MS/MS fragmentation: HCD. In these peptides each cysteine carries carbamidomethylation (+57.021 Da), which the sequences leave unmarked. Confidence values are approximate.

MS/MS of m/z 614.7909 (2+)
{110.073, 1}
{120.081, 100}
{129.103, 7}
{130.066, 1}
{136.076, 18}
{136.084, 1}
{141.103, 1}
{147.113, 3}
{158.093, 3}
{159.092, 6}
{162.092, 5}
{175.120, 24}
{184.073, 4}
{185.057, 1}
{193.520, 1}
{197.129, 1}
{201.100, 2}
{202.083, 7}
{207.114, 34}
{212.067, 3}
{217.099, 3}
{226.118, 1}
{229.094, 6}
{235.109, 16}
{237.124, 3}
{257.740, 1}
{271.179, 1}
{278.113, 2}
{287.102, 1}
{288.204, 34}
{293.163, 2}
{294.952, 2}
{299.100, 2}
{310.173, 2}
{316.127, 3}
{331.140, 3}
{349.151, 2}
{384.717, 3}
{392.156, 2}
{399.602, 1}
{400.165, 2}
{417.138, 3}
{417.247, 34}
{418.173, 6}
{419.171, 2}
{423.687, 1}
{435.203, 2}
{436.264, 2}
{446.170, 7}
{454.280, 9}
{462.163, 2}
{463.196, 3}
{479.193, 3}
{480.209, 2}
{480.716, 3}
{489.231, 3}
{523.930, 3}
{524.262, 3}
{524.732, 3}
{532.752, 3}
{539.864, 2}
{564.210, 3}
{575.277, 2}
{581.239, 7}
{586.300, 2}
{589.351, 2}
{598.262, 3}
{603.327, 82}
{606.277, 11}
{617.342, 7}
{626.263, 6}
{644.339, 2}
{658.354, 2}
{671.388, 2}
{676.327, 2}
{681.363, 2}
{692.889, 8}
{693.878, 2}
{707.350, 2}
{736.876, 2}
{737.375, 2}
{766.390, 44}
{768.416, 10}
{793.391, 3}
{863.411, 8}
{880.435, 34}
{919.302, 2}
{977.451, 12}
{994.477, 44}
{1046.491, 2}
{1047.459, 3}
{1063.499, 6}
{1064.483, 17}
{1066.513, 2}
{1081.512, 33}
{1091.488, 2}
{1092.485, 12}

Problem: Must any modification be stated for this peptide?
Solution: None to report.

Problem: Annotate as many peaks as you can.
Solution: 175.120 -> y1+, 288.204 -> y2+, 417.247 -> y3+, 603.327 -> y4+, 766.390 -> y5+, 880.435 -> y6+, 994.477 -> y7+, 1081.512 -> y8+, 235.109 -> b2+, 349.151 -> b3+, 463.196 -> b4+, 626.263 -> b5+, 158.093 -> y1-NH3+, 271.179 -> y2-NH3+, 586.300 -> y4-NH3+, 293.163 -> y4-H2O++, 863.411 -> y6-NH3+, 977.451 -> y7-NH3+, 489.231 -> y7-NH3++, 1063.499 -> y8-H2O+, 1064.483 -> y8-NH3+, 217.099 -> b2-H2O+, 331.140 -> b3-H2O+, 446.170 -> b4-NH3+, 207.114 -> a2+, 435.203 -> a4+, 598.262 -> a5+, 606.277 -> parent-NH3++, 184.073 -> SN-H2O internal, 201.100 -> NN-CO internal, 202.083 -> SN internal, 229.094 -> NN internal, 278.113 -> NY internal, 316.127 -> SNN internal, 392.156 -> NNY internal, 479.193 -> YWE internal, 120.081 -> Imm-F, 136.076 -> Imm-Y, 159.092 -> Imm-W

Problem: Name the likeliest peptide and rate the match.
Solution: FSNNYWELR
Reliability: 99%

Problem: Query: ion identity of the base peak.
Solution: The m/z 120.081 peak is Imm-F, meaning the immonium ion of phenylalanine.

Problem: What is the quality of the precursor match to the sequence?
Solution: Theoretical m/z 614.7909; mass error 0.0 ppm.

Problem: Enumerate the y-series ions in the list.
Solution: y1, y2, y3, y4, y5, y6, y7 and y8.